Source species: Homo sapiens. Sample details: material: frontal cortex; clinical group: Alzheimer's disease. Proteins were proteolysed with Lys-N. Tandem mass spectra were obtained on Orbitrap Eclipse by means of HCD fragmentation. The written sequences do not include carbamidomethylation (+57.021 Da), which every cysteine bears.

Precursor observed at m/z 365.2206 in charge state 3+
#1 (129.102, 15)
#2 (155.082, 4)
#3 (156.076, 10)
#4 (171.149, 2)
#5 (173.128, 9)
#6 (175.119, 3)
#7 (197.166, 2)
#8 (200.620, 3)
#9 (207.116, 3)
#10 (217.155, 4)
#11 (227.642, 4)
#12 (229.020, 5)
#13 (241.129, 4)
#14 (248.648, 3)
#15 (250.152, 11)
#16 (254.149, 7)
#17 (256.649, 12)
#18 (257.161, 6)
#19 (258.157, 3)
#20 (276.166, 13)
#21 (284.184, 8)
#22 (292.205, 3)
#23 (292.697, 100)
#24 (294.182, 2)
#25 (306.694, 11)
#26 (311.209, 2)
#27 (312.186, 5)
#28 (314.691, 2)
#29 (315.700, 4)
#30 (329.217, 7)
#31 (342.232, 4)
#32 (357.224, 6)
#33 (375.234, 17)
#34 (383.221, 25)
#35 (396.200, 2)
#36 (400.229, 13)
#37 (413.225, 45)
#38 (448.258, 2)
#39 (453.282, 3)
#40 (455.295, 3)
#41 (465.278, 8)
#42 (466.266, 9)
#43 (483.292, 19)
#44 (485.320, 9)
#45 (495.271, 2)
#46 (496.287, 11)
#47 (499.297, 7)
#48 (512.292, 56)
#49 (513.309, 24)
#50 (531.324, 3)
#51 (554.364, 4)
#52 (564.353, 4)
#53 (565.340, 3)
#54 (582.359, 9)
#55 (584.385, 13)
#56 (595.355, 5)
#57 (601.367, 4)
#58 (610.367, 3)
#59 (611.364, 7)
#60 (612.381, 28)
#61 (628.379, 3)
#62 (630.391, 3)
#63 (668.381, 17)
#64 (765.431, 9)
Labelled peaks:
* 156.08 = y1
* 413.23 = y3
* 207.12 = y3(2+)
* 512.29 = y4
* 256.65 = y4(2+)
* 611.36 = y5
* 668.38 = y6
* 765.43 = y7
* 383.22 = y7(2+)
* 329.22 = b3
* 483.29 = b5
* 582.36 = b6
* 396.20 = y3-NH3
* 495.27 = y4-NH3
* 311.21 = b3-H2O
* 465.28 = b5-H2O
* 466.27 = b5-NH3
* 564.35 = b6-H2O
* 455.30 = a5
* 554.36 = a6
* 254.15 = internal PGV
* 357.22 = internal VTR
* 610.37 = internal PGVVTR
Interpretation: KSLPGVVTRH
Est. probability: 99%
Runners-up: none
Calculated mass: 1092.6404 Da
Mass error: -0.4 ppm
Matched intensity: 42%
Cleavages seen: 6 of 9
Protein's organism: Homo sapiens